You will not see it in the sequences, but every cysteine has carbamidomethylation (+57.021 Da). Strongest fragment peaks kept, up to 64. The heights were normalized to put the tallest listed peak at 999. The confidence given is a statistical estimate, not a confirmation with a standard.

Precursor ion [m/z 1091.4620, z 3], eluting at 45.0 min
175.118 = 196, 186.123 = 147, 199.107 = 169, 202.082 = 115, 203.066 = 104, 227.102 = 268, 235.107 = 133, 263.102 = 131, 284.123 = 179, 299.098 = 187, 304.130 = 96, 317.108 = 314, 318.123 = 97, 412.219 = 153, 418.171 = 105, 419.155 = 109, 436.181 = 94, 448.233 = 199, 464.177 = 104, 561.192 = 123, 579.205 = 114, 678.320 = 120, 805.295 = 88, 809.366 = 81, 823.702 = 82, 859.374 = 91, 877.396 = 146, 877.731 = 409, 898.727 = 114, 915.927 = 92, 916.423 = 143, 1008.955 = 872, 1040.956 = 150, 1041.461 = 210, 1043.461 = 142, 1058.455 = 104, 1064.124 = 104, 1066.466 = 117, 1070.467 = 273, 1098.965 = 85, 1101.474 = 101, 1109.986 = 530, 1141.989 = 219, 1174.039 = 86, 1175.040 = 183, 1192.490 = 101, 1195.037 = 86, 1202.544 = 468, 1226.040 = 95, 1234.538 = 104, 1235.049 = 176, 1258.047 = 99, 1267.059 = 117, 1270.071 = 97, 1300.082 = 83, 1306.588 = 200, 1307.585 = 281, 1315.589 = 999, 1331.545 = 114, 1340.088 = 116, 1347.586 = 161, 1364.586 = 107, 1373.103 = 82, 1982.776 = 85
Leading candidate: GGSDFDPEGKSDGEIM[Oxidation]RFCQSFMTELCR (90%)
Chemical formula: C135H206N38O49S4
Backbone bonds with an ion: 13 of 27
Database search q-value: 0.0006
From protein: Glutamate dehydrogenase (Fjoh_0708, A5FM33)
Taxon: Flavobacterium johnsoniae
Measured neutral mass: 3271.364 Da
Assignments: y1 175.118, b3 202.082, internal-PEG 284.123, b4-H2O 299.098, b4 317.108, y2-NH3 318.123, internal-PEGK 412.219, a5 436.181, y3 448.233, b5 464.177, b6-H2O 561.192, b6 579.205, y5 678.320, b8 805.295, y6 809.366, y16-CH4SO++ 1008.955, y16++ 1040.956, y16++ iso1 1041.461, y8 1043.461, y18-CH4SO++ 1109.986, y18++ 1141.989, b12 1192.490, y20-CH4SO++ 1202.544, y20-NH3++ 1226.040, y20++ 1234.538, y20++ iso1 1235.049, y22-CH4SO++ 1315.589, y10 1331.545, y22++ 1347.586

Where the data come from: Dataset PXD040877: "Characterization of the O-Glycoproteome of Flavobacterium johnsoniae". The sample derives from Flavobacterium johnsoniae UW101. The sample: strain: UW101; extract: SDS-PAGE gel bands, trypsin digest. Digestion protease: trypsin. Run on Orbitrap Fusion Lumos.